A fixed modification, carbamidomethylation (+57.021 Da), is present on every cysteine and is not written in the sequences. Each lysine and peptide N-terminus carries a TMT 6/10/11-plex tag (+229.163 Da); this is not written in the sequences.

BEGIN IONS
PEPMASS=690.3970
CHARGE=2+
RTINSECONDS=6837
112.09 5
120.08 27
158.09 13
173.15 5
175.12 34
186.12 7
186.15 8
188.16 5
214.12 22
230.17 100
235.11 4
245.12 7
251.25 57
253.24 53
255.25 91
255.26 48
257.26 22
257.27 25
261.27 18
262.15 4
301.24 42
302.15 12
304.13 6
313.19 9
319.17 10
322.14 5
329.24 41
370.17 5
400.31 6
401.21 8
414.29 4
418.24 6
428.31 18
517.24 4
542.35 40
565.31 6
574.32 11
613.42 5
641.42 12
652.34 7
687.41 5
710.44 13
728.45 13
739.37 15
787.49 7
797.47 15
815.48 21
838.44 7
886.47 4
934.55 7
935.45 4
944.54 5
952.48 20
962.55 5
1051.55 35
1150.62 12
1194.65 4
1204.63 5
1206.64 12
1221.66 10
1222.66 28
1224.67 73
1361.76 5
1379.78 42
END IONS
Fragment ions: y1 = 175.12 | y2 = 262.15 | y3 = 319.17 | y4 = 418.24 | y5 = 565.31 | y6 = 652.34 | y7 = 739.37 | y8 = 838.44 | y9 = 952.48 | y10 = 1051.55 | b1 = 329.24 | b2 = 428.31 | b3 = 542.35 | b4 = 641.42 | b5 = 728.45 | b6 = 815.48 | b7 = 962.55 | y1-NH3 = 158.09 | y2-NH3 = 245.12 | y3-NH3 = 302.15 | y4-NH3 = 401.21 | y9-NH3 = 935.45 | b5-H2O = 710.44 | b6-H2O = 797.47 | b7-H2O = 944.54 | a1 = 301.24 | a2 = 400.31 | a4 = 613.42 | a6 = 787.49 | a7 = 934.55 | precursor = 1379.78 | SSF-H2O internal = 304.13 | VNV internal = 313.19 | SSF internal = 322.14 | R-NH3 immonium = 112.09 | F immonium = 120.08 | whole tag = 230.17
Peptide: VVNVSSFVGSR 99%
Mods: only the fixed ones
Monoisotopic mass: 1378.7772 Da
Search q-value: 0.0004

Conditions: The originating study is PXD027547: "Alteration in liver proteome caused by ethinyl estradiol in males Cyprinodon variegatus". Organism: Cyprinodon variegatus. Sample conditions: run type: fraction series; material: liver; sex: male; TMT mix: 5 ethinyl estradiol 100 ng/L pools and 5 solvent control (DMSO) pools; time: 7 days exposure. Proteolysis was carried out with trypsin. Recorded on LTQ Orbitrap Elite.